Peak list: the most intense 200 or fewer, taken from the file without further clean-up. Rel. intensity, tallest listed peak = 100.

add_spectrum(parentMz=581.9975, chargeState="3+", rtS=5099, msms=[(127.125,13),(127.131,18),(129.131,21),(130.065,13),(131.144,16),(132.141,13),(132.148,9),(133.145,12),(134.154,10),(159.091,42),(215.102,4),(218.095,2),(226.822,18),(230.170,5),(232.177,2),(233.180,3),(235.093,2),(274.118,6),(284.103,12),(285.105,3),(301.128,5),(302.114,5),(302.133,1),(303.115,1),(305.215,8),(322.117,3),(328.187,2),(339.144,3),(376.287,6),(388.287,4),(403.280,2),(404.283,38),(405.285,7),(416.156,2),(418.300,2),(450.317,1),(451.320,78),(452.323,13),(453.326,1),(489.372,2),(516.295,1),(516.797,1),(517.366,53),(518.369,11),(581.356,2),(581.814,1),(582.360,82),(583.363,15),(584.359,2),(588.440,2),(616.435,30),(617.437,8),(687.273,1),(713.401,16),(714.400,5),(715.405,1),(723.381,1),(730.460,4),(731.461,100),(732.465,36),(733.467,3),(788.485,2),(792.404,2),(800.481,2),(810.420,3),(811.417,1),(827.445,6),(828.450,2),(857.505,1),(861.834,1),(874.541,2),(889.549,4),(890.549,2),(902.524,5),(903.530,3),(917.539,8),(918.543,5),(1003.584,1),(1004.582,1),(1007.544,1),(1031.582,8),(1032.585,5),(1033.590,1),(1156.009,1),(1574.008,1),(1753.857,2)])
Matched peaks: 451.320 [y1+ +K[TMTpro]], 713.401 [y3+ +MM], 827.445 [y4+ +N], 404.283 [b1+ +[TMTpro]-V], 517.366 [b2+ +I], 616.435 [b3+ +V], 731.461 [b4+ +D], 917.539 [b5+ +W], 1031.582 [b6+ +N], 810.420 [y4-NH3+], 376.287 [a1+], 489.372 [a2+], 588.440 [a3+], 889.549 [a5+], 1003.584 [a6+], 215.102 [int(VD)], 274.118 [int(DW-CO)], 301.128 [int(WN)], 302.114 [int(DW)], 328.187 [int(IVD)], 416.156 [int(DWN)], 159.091 [immonium W], 305.215 [tag ion], 127.125 [reporter ion], 127.131 [reporter ion], 129.131 [reporter ion], 131.144 [reporter ion], 132.141 [reporter ion], 132.148 [reporter ion], 133.145 [reporter ion], 134.154 [reporter ion], 302.133 [int(WN) isotope], 303.115 [int(DW) isotope], 405.285 [b1+ isotope], 452.323 [y1+ isotope], 453.326 [y1+ 2nd isotope], 518.369 [b2+ isotope], 617.437 [b3+ isotope], 714.400 [y3+ isotope], 715.405 [y3+ 2nd isotope], 732.465 [b4+ isotope], 733.467 [b4+ 2nd isotope], 811.417 [y4-NH3+ isotope], 828.450 [y4+ isotope], 890.549 [a5+ isotope], 918.543 [b5+ isotope], 1004.582 [a6+ isotope], 1032.585 [b6+ isotope], 1033.590 [b6+ 2nd isotope]
Proposed sequence: [TMTpro]-VIVDWNMMK[TMTpro] (99%)
PTMs: a TMTpro tag on the N-terminus and a TMTpro tag on K9; Chemical formula: C67[13C]14H132N14[15N]4O19S2; Calculated monoisotopic mass: 1742.9709 Da; Mass error: -0.1 ppm; Share of listed intensity explained: 76%; Neutral mass: 1742.971 Da

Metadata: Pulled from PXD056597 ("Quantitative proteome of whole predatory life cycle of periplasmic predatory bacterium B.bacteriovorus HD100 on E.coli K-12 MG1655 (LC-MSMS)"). The analysed material came from Bdellovibrio bacteriovorus HD100. Experimental condition: strain: HD100 and K-12 MG1655; material: cell pellet; genotype: wild type; medium: Ca/HEPES buffer. The protease used was trypsin. Instrument = Orbitrap Fusion Lumos.